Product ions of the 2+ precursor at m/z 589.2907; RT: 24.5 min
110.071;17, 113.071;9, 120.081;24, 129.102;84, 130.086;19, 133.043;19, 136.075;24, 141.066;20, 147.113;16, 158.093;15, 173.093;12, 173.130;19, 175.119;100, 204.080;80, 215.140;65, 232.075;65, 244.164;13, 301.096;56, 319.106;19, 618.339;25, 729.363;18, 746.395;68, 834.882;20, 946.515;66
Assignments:
120.08: imm(F)
133.04: a1
158.09: y1-17
175.12: y1
204.08: a2
232.08: b2
301.10: b3-18
319.11: b3
618.34: y5
729.36: y6-17
746.40: y6
946.52: y8
Interpretation: C[+57.0215]ASIQKFGE[-18.0106]R
ID confidence: medium, 80%
Could also be: C[+57.0215]ASLQKFGE[-18.0106]R (very low, 10%)

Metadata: The sample is from Homo sapiens. Experimental condition: material: cell lysate immunoprecipitate; genotype: stable Flag-TfR1 expression; treatment: anti-Flag pull-down (bait Flag-TfR1); extract: anti-Flag immunoprecipitation, gel-excised tryptic digest. Proteolysis: trypsin. Instrument: Q Exactive; fragmentation: HCD.